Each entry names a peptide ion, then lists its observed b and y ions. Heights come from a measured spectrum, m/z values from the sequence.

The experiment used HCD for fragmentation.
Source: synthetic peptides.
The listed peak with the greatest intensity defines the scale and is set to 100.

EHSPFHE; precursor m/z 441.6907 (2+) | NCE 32
148.060=11 (y_1)
267.109=90 (b_2)
285.119=100 (y_2)
354.141=15 (b_3)
368.164=26 (b_6 2+)
377.169=19 (y_6 2+)
432.188=17 (y_3)
529.241=32 (y_4)
598.262=21 (b_5)
616.273=51 (y_5)

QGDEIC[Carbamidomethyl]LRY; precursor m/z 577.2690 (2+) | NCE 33
182.081=4 (y_1)
186.087=4 (b_2)
301.114=3 (b_3)
306.152=2 (y_4 2+)
338.182=19 (y_2)
362.694=2 (y_5 2+)
430.157=3 (b_4)
451.266=21 (y_3)
486.732=32 (b_8 2+)
611.297=100 (y_4)
724.381=37 (y_5)
853.424=15 (y_6)
968.451=14 (y_7)
1025.472=13 (y_8)

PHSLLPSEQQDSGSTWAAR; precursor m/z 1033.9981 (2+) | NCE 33
175.119=5 (y_1)
235.119=84 (b_2)
246.156=2 (y_2)
317.193=2 (y_3)
322.151=19 (b_3)
435.235=40 (b_4)
503.272=2 (y_4)
548.319=50 (b_5)
604.320=1 (y_5)
645.372=1 (b_6)
748.374=4 (y_7)
760.342=7 (y_14 2+)
816.884=4 (y_15 2+)
835.406=29 (y_8)
950.433=6 (y_9)
985.472=10 (y_18 2+)
1078.491=6 (y_10)
1206.550=8 (y_11)
1232.591=4 (b_11)
1335.592=4 (y_12)
1422.624=6 (y_13)
1519.677=100 (y_14)
1632.761=10 (y_15)
1832.877=5 (y_17)

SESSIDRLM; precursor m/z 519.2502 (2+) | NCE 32
150.058=6 (y_1)
217.082=43 (b_2)
263.142=2 (y_2)
304.114=5 (b_3)
324.181=1 (y_5 2+)
419.243=11 (y_3)
534.270=27 (y_4)
647.354=22 (y_5)
734.387=30 (y_6)
775.358=5 (b_7)
821.419=100 (y_7)
888.442=2 (b_8)
950.461=1 (y_8)

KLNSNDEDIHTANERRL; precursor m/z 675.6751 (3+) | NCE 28
222.656=9 (y_3 2+)
242.186=9 (b_2)
288.203=1 (y_2)
356.229=4 (b_3)
430.241=1 (y_7 2+)
444.304=5 (y_3)
498.770=5 (y_8 2+)
555.312=47 (y_9 2+)
583.775=1 (b_10 2+)
612.826=4 (y_10 2+)
634.299=1 (b_11 2+)
672.331=5 (b_6)
677.347=22 (y_11 2+)
734.861=8 (y_12 2+)
791.361=3 (b_14 2+)
791.882=13 (y_13 2+)
835.398=29 (y_14 2+)
859.474=1 (y_7)
892.420=100 (y_15 2+)
916.401=14 (b_8)
948.962=67 (y_16 2+)

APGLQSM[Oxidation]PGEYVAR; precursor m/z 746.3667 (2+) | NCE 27
169.097=9 (b_2)
175.119=8 (y_1)
226.119=14 (b_3)
246.156=6 (y_2)
339.203=21 (b_4)
345.224=5 (y_3)
467.261=23 (b_5)
508.288=14 (y_4)
554.293=6 (b_6)
577.269=3 (y_10 2+)
633.811=5 (y_11 2+)
637.330=8 (y_5)
662.322=3 (y_12 2+)
694.352=3 (y_6)
701.329=23 (b_7)
710.848=77 (y_13 2+)
791.405=100 (y_7)
938.440=15 (y_8)
984.445=5 (b_10)
1025.472=44 (y_9)
1147.509=2 (b_11)
1153.531=29 (y_10)
1246.577=3 (b_12)
1266.615=3 (y_11)
1323.636=12 (y_12)

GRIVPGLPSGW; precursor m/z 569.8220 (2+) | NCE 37
205.097=41 (y_1)
214.130=10 (b_2)
262.119=37 (y_2)
327.214=11 (b_3)
347.224=2 (b_7 2+)
349.151=17 (y_3)
426.282=40 (b_4)
446.203=67 (y_4)
523.335=2 (b_5)
559.287=3 (y_5)
580.357=46 (b_6)
693.441=100 (b_7)
713.362=8 (y_7)
877.525=12 (b_9)
934.547=19 (b_10)

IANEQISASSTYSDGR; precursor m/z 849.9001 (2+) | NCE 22
232.140=9 (y_2)
299.171=9 (b_3)
347.167=3 (y_3)
428.214=12 (b_4)
434.199=15 (y_4)
556.273=30 (b_5)
597.263=9 (y_5)
669.357=39 (b_6)
698.310=9 (y_6)
756.389=6 (b_7)
757.840=18 (y_14 2+)
785.342=21 (y_7)
793.358=6 (y_15 2+)
827.426=12 (b_8)
872.374=42 (y_8)
914.458=6 (b_9)
943.412=24 (y_9)
1030.444=100 (y_10)
1143.528=33 (y_11)
1271.586=15 (y_12)
1400.629=6 (y_13)

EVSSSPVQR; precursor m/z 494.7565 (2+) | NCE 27
175.119=6 (y_1)
229.118=20 (b_2)
250.153=10 (y_4 2+)
293.669=9 (y_5 2+)
303.178=7 (y_2)
316.150=2 (b_3)
337.185=2 (y_6 2+)
380.701=5 (y_7 2+)
402.246=3 (y_3)
499.299=78 (y_4)
586.331=33 (y_5)
673.363=25 (y_6)
760.395=100 (y_7)

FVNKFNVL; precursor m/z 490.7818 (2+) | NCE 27
132.102=34 (y_1)
231.170=13 (y_2)
247.144=38 (b_2)
361.187=10 (b_3)
375.700=20 (b_6 2+)
425.235=8 (b_7 2+)
489.282=9 (b_4)
492.282=3 (y_4)
620.377=7 (y_5)
636.350=7 (b_5)
734.420=100 (y_6)
750.393=73 (b_6)
833.488=15 (y_7)
849.462=39 (b_7)

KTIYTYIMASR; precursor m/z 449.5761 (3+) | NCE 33
175.119=15 (y_1)
230.150=2 (b_2)
232.618=2 (y_4 2+)
262.151=8 (y_2)
333.188=41 (y_3)
343.234=3 (b_3)
464.229=100 (y_4)
506.297=7 (b_4)
577.313=31 (y_5)
607.345=12 (b_5)
740.376=5 (y_6)
770.408=16 (b_6)
883.492=3 (b_7)

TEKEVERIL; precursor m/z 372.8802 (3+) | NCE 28
132.102=13 (y_1)
231.098=8 (b_2)
244.621=2 (b_4 2+)
245.186=4 (y_2)
359.193=4 (b_3)
401.287=37 (y_3)
436.727=17 (b_7 2+)
443.771=40 (y_7 2+)
488.235=15 (b_4)
493.269=4 (b_8 2+)
508.293=26 (y_8 2+)
530.330=100 (y_4)
587.304=2 (b_5)
629.398=57 (y_5)
758.441=72 (y_6)
872.447=1 (b_7)

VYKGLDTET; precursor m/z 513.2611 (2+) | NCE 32
120.066=100 (y_1)
263.139=11 (b_2)
448.255=8 (b_4)
561.340=18 (b_5)
676.366=22 (b_6)
763.383=53 (y_7)
777.414=24 (b_7)
906.457=12 (b_8)
926.447=26 (y_8)